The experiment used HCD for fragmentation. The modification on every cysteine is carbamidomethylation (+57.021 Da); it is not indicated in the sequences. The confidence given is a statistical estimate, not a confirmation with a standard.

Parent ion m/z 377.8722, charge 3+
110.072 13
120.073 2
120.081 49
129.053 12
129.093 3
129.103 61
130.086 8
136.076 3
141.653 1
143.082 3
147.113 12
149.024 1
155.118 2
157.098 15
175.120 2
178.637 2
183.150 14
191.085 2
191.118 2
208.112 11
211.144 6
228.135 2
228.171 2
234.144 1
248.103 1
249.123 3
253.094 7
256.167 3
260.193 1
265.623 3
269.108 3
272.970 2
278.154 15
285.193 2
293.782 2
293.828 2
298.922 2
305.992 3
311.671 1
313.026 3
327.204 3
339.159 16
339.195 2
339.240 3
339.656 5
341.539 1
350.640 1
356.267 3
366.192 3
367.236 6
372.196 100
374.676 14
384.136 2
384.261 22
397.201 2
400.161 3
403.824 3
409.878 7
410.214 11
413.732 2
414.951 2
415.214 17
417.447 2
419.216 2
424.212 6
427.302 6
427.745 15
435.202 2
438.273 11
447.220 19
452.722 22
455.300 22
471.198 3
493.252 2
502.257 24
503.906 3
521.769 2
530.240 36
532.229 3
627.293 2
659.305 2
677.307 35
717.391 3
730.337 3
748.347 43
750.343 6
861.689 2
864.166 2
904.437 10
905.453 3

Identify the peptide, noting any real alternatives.
KVGVAFDHMK
How sure: high
Alternatives: none

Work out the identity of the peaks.
110.072 imm. H
120.081 imm. F
129.103 y1-H2O
130.086 y1-NH3
147.113 y1
157.098 internal VG
208.112 y3^2
211.144 b2-NH3
228.135 internal GVA
228.171 b2
253.094 internal DH
256.167 internal VGV
265.623 y4^2
269.108 internal HM
278.154 y2
285.193 b3
327.204 internal VGVA
339.159 y5^2
356.267 a4
367.236 b4-NH3
372.196 parent-NH3^3
374.676 y6^2
384.136 internal DHM
384.261 b4
397.201 y3-H2O
400.161 internal FDH
415.214 y3
419.216 b8-NH3^2
424.212 y7^2
427.302 a5
438.273 b5-NH3
452.722 y8^2
455.300 b5
471.198 internal AFDH
493.252 b9^2
502.257 y9^2
530.240 y4
659.305 y5-H2O
677.307 y5
717.391 b7
730.337 y6-H2O
748.347 y6
904.437 y8

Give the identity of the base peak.
m/z 372.196 is due to parent-NH3^3, that is, the whole peptide after loss of ammonia.